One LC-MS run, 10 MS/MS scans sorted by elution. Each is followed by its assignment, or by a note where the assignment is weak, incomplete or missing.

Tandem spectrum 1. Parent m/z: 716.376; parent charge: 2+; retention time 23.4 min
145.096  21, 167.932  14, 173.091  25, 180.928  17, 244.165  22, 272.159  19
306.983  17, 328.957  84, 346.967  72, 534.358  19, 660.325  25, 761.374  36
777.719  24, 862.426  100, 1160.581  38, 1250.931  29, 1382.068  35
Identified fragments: a2 = 145.096, b2 = 173.091, y2 = 244.165, b3 = 272.159, y8 = 660.325, y9 = 761.374, y10 = 862.426, y13 = 1160.581
Likeliest peptide: TAVGLQTTGGGSSAPK (confidence 0.90)
Theoretical neutral mass: 1430.7365 Da
Share of listed intensity explained: 48%
Cleavages seen: 6 of 15
Order not shown by the fragments: T1-A2, G4-Q6, G9-A14, P15-K16

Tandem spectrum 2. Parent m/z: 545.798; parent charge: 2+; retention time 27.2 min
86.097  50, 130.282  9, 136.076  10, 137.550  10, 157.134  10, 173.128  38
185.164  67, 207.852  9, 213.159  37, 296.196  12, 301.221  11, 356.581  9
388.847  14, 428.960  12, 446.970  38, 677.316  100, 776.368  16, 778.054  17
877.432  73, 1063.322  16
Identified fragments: imm L/I = 86.097, a2 = 185.164, b2 = 213.159, b3-18 = 296.196, y7 = 677.316, y9 = 877.432
Likeliest peptide: LVTVSADATGR as its M+1 isotope (confidence 0.30)

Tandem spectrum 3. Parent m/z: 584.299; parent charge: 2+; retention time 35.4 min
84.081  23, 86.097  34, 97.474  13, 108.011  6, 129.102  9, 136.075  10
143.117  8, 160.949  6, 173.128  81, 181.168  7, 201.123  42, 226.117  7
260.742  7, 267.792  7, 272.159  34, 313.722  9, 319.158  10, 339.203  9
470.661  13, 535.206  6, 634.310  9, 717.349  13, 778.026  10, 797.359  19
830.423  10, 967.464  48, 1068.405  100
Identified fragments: imm K-17 = 84.081, imm L/I = 86.097, y1-18 = 129.102, imm Y = 136.075, a2 = 173.128, b2 = 201.123, b3 = 272.159, y2 = 319.158, y5 = 634.310, y6 = 797.359, y8 = 967.464
Likeliest peptide: TVAVYSDID(cam)K (confidence 0.65); else TVAVYSD(cam)IDK (confidence 0.05)
Too few site-determining ions to place the modification firmly.

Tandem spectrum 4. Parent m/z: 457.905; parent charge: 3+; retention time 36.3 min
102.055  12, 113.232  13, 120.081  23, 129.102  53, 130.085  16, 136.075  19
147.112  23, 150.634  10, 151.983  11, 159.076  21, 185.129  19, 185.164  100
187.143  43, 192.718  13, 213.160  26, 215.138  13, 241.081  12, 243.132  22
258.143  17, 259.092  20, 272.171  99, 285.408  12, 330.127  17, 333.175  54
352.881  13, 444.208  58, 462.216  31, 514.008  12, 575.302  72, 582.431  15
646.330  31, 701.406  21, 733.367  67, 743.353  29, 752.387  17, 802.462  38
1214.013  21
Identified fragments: imm E = 102.055, y1-18 = 129.102, y1-17 = 130.085, y1 = 147.112, int(SA) = 159.076, int(AL) = 185.129, a2 = 185.164, b2 = 213.160, int(IE-28) = 215.138, int(EE-18) = 241.081, int(IE) = 243.132, int(EE) = 259.092, int(EEA) = 330.127, y2 = 333.175, y3-18 = 444.208, y3 = 462.216, y4 = 575.302, y5 = 646.330, y6 = 733.367
Likeliest peptide: VIEEAPSALEE(cam)K (confidence 0.50); else VIEEAPSALE(cam)EK (confidence 0.25)
Too few site-determining ions to place the modification firmly.

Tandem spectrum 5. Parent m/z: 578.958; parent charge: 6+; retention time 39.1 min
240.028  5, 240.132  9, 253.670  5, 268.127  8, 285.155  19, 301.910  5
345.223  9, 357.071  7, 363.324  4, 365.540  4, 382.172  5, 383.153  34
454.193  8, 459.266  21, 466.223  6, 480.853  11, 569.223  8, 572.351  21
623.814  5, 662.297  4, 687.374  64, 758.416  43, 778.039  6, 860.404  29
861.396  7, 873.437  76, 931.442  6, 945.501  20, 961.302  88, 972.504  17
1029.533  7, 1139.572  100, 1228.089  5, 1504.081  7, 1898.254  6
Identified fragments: nothing assigned
Likeliest peptide: none found

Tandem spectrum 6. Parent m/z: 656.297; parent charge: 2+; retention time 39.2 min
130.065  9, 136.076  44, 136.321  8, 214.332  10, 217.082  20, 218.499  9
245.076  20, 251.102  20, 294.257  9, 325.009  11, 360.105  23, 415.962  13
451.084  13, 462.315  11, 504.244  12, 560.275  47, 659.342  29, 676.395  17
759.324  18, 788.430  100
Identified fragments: imm Y = 136.076, a2 = 217.082, b2 = 245.076, b3 = 360.105, y7 = 788.430
Likeliest peptide: DEDYGDQVTIR as its M+1 isotope (confidence 0.55)

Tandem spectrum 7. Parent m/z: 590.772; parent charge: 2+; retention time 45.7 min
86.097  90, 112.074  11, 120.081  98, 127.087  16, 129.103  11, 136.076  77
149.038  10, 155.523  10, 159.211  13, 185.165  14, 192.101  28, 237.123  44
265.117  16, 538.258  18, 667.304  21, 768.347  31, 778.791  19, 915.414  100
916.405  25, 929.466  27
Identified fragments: imm F = 120.081, imm Y = 136.076, a2 = 237.123, b2 = 265.117, y4 = 538.258, y5 = 667.304, y6 = 768.347, y7 = 915.414
Likeliest peptide: YTFTESEFR as its M+1 isotope (confidence 0.99)
Theoretical neutral mass: 1178.5244 Da
Share of listed intensity explained: 60%
Cleavages seen: 4 of 8
Order not shown by the fragments: Y1-T2, S6-R9

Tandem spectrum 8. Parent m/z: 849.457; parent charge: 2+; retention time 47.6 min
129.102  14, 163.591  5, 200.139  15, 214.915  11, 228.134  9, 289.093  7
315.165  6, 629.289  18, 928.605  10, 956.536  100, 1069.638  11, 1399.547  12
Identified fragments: a1 = 129.102, a2 = 200.139, b2 = 228.134, b3 = 315.165, b6 = 629.289, y8 = 956.536, y9 = 1069.638
Likeliest peptide: (cam)-VASGEQLPLTQEQIK (confidence 0.35)

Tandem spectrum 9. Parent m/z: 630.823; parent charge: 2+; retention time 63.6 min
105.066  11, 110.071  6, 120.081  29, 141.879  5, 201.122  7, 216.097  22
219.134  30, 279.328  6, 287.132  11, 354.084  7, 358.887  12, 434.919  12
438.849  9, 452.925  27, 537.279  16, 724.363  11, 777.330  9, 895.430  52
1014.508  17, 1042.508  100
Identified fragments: imm H = 110.071, imm F = 120.081, y2-18 = 201.122, b2 = 216.097, y2 = 219.134, b3 = 287.132, b5 = 537.279, y7 = 724.363, b9 = 895.430, a10 = 1014.508, b10 = 1042.508
Likeliest peptide: SQAIHPGFGFLS (confidence 0.85)
Theoretical neutral mass: 1259.6299 Da
Share of listed intensity explained: 75%
Cleavages seen: 5 of 11
Order not shown by the fragments: S1-Q2, I4-H5, P6-G9, L11-S12

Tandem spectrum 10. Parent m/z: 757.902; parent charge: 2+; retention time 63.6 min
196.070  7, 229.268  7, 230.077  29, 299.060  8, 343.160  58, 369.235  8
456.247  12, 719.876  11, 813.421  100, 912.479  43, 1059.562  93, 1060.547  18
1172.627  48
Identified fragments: b2 = 230.077, b3 = 343.160, b4 = 456.247, y8 = 813.421, y9 = 912.479, y10 = 1059.562, y11 = 1172.627
Likeliest peptide: NDIIFVGPGAD(cam)AIR (confidence 0.35)

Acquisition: The origin of the sample is Paramecium tetraurelia. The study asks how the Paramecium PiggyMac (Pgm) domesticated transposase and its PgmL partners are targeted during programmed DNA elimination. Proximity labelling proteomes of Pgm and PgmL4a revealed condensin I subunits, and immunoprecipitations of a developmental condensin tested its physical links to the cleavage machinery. Digestion was done with trypsin. Instrument used: timsTOF Pro 2.